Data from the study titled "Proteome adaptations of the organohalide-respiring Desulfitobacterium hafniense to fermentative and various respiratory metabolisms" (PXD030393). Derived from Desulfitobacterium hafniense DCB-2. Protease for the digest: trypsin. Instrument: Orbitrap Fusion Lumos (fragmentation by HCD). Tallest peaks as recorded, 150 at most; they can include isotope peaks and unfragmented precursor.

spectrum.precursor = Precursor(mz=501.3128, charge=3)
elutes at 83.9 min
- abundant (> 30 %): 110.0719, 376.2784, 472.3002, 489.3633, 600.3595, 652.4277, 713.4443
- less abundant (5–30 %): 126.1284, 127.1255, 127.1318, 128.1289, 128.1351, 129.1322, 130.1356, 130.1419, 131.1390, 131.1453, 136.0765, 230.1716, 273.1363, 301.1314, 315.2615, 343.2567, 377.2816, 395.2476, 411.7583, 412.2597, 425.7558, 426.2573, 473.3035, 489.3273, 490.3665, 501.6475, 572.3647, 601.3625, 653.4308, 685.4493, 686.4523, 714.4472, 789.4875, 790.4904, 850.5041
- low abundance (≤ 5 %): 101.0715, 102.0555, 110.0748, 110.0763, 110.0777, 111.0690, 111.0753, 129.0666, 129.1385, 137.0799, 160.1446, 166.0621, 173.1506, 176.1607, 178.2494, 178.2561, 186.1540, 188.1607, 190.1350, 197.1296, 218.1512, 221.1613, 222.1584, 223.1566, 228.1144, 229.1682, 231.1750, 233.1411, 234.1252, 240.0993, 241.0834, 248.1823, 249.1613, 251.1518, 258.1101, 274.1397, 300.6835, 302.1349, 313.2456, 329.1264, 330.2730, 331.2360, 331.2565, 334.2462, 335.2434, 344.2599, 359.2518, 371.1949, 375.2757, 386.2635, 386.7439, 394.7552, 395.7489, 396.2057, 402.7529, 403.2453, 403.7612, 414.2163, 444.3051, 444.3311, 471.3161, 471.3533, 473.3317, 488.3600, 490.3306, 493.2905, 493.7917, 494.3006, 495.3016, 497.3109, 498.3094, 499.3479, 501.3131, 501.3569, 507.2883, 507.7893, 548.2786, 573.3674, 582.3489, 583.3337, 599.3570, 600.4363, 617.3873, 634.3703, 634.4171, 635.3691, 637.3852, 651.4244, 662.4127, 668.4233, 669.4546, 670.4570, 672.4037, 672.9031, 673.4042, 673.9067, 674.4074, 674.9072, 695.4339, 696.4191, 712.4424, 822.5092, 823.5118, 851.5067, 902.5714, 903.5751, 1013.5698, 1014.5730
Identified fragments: 376.2784 y_1 +K[+229.1629], 489.3633 y_2 +L, 652.4277 y_3 +Y, 789.4875 y_4 +H, 395.2476 y_4++, 902.5714 y_5 +L, 343.2567 b_1 +[+229.1629]-L, 472.3002 b_2 +E, 600.3595 b_3 +Q, 713.4443 b_4 +L, 850.5041 b_5 +H, 425.7558 b_5++, 1013.5698 b_6 +Y, 507.2883 b_6++, 359.2518 y_1-NH3, 471.3533 y_2-H2O, 634.4171 y_3-H2O, 582.3489 b_3-H2O, 583.3337 b_3-NH3, 695.4339 b_4-H2O, 696.4191 b_4-NH3, 315.2615 a_1, 444.3051 a_2, 572.3647 a_3, 685.4493 a_4, 822.5092 a_5, 501.3131 p+++, 223.1566 int. LH-CO, 240.0993 int. EQ-H2O, 251.1518 int. LH, 258.1101 int. EQ, 273.1363 int. HY-CO, 301.1314 int. HY, 371.1949 int. EQL, 414.2163 int. LHY, 101.0715 Q immonium, 102.0555 E immonium, 110.0719 H immonium, 136.0765 Y immonium, 230.1716 cleaved tag, 126.1284 tag reporter, 127.1255 tag reporter, 127.1318 tag reporter, 128.1289 tag reporter, 128.1351 tag reporter, 129.1322 tag reporter, 129.1385 tag reporter, 130.1356 tag reporter, 130.1419 tag reporter, 131.1390 tag reporter, 131.1453 tag reporter, 137.0799 Y immonium isotope, 231.1750 cleaved tag isotope, 274.1397 int. HY-CO isotope, 302.1349 int. HY isotope, 344.2599 b_1 isotope, 377.2816 y_1 isotope, 395.7489 y_4++ isotope, 426.2573 b_5++ isotope, 473.3035 b_2 isotope, 490.3665 y_2 isotope, 507.7893 b_6++ isotope, 573.3674 a_3 isotope, 601.3625 b_3 isotope, 653.4308 y_3 isotope, 686.4523 a_4 isotope, 714.4472 b_4 isotope, 790.4904 y_4 isotope, 823.5118 a_5 isotope, 851.5067 b_5 isotope, 903.5751 y_5 isotope, 1014.5730 b_6 isotope
Top candidate: [+229.1629]-LEQLHYLK[+229.1629] [high, 99%]
Theoretical neutral mass: 1500.9070 Da; Matched intensity: 88%; Taxon: Desulfitobacterium hafniense; Measured neutral mass: 1500.917 Da; Stretches of unproven order: none